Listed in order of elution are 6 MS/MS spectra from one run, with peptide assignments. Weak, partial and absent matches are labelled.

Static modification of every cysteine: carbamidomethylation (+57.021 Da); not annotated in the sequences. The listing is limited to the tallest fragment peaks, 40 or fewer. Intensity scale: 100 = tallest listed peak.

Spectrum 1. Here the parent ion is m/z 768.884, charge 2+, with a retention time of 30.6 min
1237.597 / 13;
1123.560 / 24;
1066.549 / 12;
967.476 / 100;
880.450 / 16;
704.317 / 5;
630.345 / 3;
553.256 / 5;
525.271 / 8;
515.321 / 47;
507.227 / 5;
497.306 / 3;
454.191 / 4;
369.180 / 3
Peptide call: GELNGVSYSDPATVK - 99%
Molecular formula: C66H105N17O25; Calculated monoisotopic mass: 1535.7468 Da; Protein match: Photosystem II CP47 reaction center protein (psbB, P56777); Protein positions: 404-418; Organism: Arabidopsis thaliana; Measured neutral mass: 1535.753 Da; Order not shown by the fragments: G1-L3, Y8-S9, P11-K15
Peak assignments: 515.321 y5; 630.345 y6; 880.450 y8; 967.476 y9; 1066.549 y10; 1123.560 y11; 1237.597 y12; 497.306 y5-H2O; 525.271 y10-NH3++; 454.191 b5-NH3; 553.256 b6-NH3

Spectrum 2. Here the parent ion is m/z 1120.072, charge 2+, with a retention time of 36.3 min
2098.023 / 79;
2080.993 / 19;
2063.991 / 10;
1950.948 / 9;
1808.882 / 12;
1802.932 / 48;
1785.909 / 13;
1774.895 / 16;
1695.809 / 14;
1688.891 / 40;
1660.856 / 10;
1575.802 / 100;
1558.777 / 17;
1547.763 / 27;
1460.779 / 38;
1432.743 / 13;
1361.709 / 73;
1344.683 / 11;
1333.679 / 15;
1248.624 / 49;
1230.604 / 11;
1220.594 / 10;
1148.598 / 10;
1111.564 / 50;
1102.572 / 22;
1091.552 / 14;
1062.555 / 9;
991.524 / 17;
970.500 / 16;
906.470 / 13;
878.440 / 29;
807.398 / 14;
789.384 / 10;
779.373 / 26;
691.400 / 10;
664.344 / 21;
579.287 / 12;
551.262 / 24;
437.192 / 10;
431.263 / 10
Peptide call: IKVLQAQDDIVNAM(+15.99)KDQAAK + an aluminium ion in place of three protons (+23.958 Da) (site open) - 30%; anything else - 70%
Measured neutral mass: 2238.129 Da
Peak assignments: 807.398 y7; 878.440 y8; 1091.552 y10; 1148.598 b10; 1361.709 b12; 1432.743 b13; 1950.948 b17; 789.384 y7-H2O; 1344.683 b12-NH3; 1111.564 parent-NH3++

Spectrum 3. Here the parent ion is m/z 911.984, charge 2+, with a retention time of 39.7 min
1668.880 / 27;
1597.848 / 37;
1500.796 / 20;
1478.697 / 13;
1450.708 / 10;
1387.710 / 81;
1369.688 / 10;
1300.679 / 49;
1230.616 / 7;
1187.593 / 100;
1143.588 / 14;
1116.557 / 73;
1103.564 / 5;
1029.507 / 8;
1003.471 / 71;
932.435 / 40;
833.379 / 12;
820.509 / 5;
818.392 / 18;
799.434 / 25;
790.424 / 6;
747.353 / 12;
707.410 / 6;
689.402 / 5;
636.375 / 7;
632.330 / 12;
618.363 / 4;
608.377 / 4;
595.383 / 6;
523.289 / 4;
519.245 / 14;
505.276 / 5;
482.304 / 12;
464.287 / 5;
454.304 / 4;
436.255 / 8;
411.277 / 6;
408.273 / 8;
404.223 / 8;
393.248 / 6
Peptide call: VESTSGNTGIGLAFIAASK - 40%; anything else - 60%
Measured neutral mass: 1821.953 Da
Peak assignments: 636.375 y6; 707.410 y7; 1003.471 b11; 1116.557 b12; 1187.593 b13; 618.363 y6-H2O; 689.402 y7-H2O

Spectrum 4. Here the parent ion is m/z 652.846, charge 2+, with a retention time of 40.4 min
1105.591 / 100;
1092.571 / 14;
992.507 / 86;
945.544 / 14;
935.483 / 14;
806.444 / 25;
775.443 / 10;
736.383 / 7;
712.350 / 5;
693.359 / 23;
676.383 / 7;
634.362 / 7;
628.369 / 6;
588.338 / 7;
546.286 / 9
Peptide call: AQLGEIFE(+14.02)LDR - 55%; AQLGEIFELD(+14.02)R - 30%; anything else - 15%
The site of the modification is ambiguous.
Protein match: Photosystem II CP47 reaction center protein (psbB, P56777); Protein positions: 424-434; Organism: Arabidopsis thaliana; Measured neutral mass: 1303.677 Da
Peak assignments for the first candidate: 546.286 y4; 693.359 y5; 806.444 y6; 935.483 y7; 992.507 y8; 1105.591 y9

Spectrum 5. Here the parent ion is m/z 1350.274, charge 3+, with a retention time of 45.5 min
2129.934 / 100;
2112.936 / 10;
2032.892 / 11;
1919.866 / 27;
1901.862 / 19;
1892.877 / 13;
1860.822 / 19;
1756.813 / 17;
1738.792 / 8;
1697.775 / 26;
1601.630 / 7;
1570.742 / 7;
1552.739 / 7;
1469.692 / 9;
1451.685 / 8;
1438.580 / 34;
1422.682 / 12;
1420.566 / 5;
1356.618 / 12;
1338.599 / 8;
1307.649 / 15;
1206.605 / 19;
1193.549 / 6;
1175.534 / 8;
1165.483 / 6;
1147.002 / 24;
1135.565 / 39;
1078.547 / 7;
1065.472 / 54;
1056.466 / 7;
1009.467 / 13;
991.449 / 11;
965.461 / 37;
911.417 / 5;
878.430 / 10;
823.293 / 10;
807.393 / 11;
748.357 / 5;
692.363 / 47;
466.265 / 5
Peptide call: YLGPFSENTPSYLTGEYPGDYGW(+31.99)DTAGLSADPETFAK - 85%; anything else - 15%
Molecular formula: C184H254N40O64; Calculated monoisotopic mass: 4047.7851 Da; Measured neutral mass: 4047.800 Da; Order not shown by the fragments: Y1-T9, P10-S11, G15-E16, G19-D20, G22-W23, P32-E33, T34-K37
Peak assignments: 466.265 y4; 692.363 y6; 807.393 y7; 878.430 y8; 965.461 y9; 1078.547 y10; 1135.565 y11; 1206.605 y12; 1307.649 y13; 1422.682 y14; 1697.775 y16; 1860.822 y17; 2032.892 y19; 2129.934 y20; 1065.472 y20++; 1147.002 y21++; 1009.467 b9; 1193.549 b11; 1356.618 b12; 1469.692 b13; 1570.742 b14; 1756.813 b16; 1919.866 b17; 1056.466 y20-H2O++; 991.449 b9-H2O; 1175.534 b11-H2O; 1338.599 b12-H2O; 1451.685 b13-H2O; 1552.739 b14-H2O; 1738.792 b16-H2O; 1901.862 b17-H2O

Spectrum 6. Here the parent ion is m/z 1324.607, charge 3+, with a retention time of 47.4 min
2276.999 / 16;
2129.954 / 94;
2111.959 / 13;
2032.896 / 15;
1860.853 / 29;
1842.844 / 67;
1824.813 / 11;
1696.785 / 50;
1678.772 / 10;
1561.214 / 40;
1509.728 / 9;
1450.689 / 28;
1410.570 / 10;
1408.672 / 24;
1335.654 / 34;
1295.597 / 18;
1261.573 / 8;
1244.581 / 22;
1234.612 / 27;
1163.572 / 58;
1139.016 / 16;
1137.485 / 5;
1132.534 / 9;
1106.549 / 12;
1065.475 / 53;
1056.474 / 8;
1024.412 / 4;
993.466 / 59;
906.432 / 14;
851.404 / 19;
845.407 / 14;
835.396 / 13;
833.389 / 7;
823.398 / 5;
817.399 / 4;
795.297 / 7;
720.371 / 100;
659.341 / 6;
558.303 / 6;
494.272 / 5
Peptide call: YLGPFSGEPPSYLTGEFPGDYGW(+3.99)DTAGLSADPETFAR - 85%; anything else - 15%
Molecular formula: C182H251N41O60; Calculated monoisotopic mass: 3970.7850 Da; Measured neutral mass: 3970.799 Da; Order not shown by the fragments: Y1-E8, P9-S11, G15-E16, G19-D20, Y21-W23, P32-E33, T34-R37
Peak assignments: 494.272 y4; 720.371 y6; 835.396 y7; 906.432 y8; 993.466 y9; 1106.549 y10; 1163.572 y11; 1234.612 y12; 1335.654 y13; 1450.689 y14; 1860.853 y17; 2032.896 y19; 2129.954 y20; 1065.475 y20++; 2276.999 y21; 1139.016 y21++; 1561.214 y29++; 851.404 b8; 1132.534 b11; 1295.597 b12; 1408.672 b13; 1509.728 b14; 1842.844 b17; 2111.959 b20; 1056.474 y20-H2O++; 833.389 b8-H2O; 823.398 a8; 659.341 int(PPSYLT)

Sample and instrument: The sample under study is from Arabidopsis thaliana. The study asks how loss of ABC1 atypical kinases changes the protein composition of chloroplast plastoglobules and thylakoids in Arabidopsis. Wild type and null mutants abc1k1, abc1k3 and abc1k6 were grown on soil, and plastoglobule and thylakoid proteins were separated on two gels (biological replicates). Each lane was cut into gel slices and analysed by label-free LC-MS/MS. Sample conditions: strain: Col-0; time: 2.5 weeks growth; medium: soil, 16 hour photoperiod. Proteins were proteolysed with trypsin. Acquisition was done on Q Exactive.